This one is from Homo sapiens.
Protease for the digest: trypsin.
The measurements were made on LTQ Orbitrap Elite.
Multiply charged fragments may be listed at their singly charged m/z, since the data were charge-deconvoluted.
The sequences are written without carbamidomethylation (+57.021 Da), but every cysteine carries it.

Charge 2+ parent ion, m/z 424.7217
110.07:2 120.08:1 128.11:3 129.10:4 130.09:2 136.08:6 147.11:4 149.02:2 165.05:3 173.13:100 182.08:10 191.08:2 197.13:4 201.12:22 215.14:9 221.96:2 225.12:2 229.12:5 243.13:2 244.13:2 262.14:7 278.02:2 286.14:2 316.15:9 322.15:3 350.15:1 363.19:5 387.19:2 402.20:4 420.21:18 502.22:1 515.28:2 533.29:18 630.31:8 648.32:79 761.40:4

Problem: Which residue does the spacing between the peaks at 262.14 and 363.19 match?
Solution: Gap of 101.05 observed, consistent with residue mass 101.05 for threonine (T).

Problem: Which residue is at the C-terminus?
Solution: Lysine, symbol K.

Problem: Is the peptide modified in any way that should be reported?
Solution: Modifications to report: none.

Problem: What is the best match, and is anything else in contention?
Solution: SLDLGTDK
Confidence: 0.99

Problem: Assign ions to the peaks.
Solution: y1 = 147.11, y2 = 262.14, y3 = 363.19, y4 = 420.21, y5 = 533.29, y6 = 648.32, y7 = 761.40, b2 = 201.12, b3 = 316.15, y1-H2O = 129.10, y1-NH3 = 130.09, y2-H2O = 244.13, y4-H2O = 402.20, y5-H2O = 515.28, y6-H2O = 630.31, a2 = 173.13, int LD = 229.12, int DLG = 286.14, int DLGT = 387.19

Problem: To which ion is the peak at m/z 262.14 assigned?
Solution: Identity of m/z 262.14: y2 - the last 2 residues (DK), charge 1+.

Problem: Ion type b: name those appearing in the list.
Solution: b2 and b3.

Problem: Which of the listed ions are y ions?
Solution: y1, y2, y3, y4, y5, y6 and y7.

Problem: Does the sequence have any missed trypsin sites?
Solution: There are none.